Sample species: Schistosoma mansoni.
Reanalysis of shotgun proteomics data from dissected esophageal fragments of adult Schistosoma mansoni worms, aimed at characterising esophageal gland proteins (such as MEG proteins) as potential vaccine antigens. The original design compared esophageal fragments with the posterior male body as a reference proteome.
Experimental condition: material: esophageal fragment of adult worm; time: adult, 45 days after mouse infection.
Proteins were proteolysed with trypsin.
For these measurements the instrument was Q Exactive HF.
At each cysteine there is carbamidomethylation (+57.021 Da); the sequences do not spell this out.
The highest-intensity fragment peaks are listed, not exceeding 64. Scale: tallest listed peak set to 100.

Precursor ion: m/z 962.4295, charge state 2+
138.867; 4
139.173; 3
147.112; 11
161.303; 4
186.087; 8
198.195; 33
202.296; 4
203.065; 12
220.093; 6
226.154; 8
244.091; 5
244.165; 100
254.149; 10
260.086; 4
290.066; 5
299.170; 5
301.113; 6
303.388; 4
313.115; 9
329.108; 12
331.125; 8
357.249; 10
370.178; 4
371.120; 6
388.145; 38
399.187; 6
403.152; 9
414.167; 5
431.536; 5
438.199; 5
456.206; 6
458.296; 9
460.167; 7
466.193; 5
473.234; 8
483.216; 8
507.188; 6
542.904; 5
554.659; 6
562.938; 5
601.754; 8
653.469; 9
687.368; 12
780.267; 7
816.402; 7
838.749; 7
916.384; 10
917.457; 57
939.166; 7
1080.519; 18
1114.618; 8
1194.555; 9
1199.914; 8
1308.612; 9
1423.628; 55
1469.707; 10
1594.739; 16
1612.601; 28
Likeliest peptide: SDQGIDNNYTENDTLPK - confident
Monoisotopic mass: 1922.8494 Da | Species: Schistosoma mansoni | Observed mass: 1922.844 Da
Ion assignments: 147.112 (y1), 244.165 (y2), 357.249 (y3), 458.296 (y4), 687.368 (y6), 816.402 (y7), 917.457 (y8), 1080.519 (y9), 1194.555 (y10), 1308.612 (y11), 1423.628 (y12), 203.065 (b2), 331.125 (b3), 388.145 (b4), 226.154 (y2-H2O), 313.115 (b3-H2O), 371.120 (b4-NH3), 483.216 (b5-H2O), 186.087 (int. QG), 244.091 (int. DQ), 299.170 (int. QGI), 301.113 (int. DQG), 460.167 (int. TEND)